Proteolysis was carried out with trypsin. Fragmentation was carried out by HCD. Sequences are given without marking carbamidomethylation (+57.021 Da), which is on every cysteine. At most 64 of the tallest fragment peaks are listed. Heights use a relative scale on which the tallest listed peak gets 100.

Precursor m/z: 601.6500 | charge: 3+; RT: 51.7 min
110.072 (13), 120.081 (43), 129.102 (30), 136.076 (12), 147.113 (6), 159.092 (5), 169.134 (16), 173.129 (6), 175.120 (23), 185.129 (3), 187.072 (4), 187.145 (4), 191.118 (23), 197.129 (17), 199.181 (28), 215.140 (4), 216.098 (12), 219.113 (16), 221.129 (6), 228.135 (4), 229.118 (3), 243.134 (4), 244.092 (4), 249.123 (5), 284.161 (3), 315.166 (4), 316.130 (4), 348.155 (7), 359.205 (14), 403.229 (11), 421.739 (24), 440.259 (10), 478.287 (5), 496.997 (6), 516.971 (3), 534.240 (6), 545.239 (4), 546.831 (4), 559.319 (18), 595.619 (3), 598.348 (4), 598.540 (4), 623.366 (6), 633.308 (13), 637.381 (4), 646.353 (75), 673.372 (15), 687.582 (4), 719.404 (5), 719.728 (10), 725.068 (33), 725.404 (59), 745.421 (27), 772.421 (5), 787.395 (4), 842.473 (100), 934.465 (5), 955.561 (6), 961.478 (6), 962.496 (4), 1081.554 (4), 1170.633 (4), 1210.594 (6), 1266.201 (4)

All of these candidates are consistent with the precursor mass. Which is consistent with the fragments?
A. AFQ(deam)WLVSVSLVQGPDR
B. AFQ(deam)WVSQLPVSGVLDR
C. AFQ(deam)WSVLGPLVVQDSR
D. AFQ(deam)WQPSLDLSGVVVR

Candidate B. b and y ion matches: 4 for A, 15 for B, 4 for C and 4 for D.

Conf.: confident, 99%
Peak labels: 120.08 Imm-F, 159.09 Imm-W, 169.13 int. PV-CO, 175.12 y1, 191.12 a2, 197.13 int. PV, 216.10 int. SQ, 219.11 b2, 229.12 int. LD, 284.16 int. PVS, 315.17 y6-NH3^2, 316.13 int. Q(deam)W, 348.16 b3, 403.23 y3, 421.74 y8^2, 478.29 y9^2, 534.24 b4, 559.32 y5, 633.31 b5, 646.35 y6, 719.40 y13-H2O^2, 745.42 y7, 842.47 y8, 955.56 y9, 961.48 b8, 1170.63 y11